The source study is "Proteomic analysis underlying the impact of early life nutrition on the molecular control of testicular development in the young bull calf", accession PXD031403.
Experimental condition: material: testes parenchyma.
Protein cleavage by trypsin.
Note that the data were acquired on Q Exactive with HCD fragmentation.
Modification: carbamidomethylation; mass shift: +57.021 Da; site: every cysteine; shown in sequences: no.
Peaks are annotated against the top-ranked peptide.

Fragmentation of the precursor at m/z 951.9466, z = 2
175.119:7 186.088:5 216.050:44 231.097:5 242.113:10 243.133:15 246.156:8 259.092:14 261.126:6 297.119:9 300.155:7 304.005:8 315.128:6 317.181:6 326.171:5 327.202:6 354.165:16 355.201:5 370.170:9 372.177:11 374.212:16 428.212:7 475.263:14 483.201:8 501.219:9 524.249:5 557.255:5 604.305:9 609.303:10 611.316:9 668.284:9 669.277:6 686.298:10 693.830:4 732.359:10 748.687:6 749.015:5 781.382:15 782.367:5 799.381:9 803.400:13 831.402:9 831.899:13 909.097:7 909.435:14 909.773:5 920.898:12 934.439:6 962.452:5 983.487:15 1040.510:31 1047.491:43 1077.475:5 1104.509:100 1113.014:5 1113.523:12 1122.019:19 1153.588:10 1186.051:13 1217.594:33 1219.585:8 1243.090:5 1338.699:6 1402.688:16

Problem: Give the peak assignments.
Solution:
mz,ion
175.119,y1 +R
246.156,y2 +A
374.212,y3 +Q
475.263,y4 +T
604.305,y5 +E
732.359,y6 +Q
803.400,y7 +A
1047.491,y9 +PM[Oxidation]
524.249,y9 2+
1104.509,y10 +G
1217.594,y11 +L
609.303,y11 2+
1402.688,y13 +GQ
259.092,b2 +EE
372.177,b3 +L
501.219,b4 +E
686.298,b6 +GQ
799.381,b7 +L
983.487,y9-CH4SO
1040.510,y10-CH4SO
354.165,b3-H2O
668.284,b6-H2O
669.277,b6-NH3
781.382,b7-H2O
231.097,a2
186.088,internal GQ
243.133,internal EL
297.119,internal EGQ-H2O
300.155,internal LEG
315.128,internal EGQ
428.212,internal LEGQ

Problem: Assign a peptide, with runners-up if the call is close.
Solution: EELEGQLGPM[Oxidation]AQETQAR
Confidence in the match: 0.99

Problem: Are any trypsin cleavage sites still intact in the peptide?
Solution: It has none.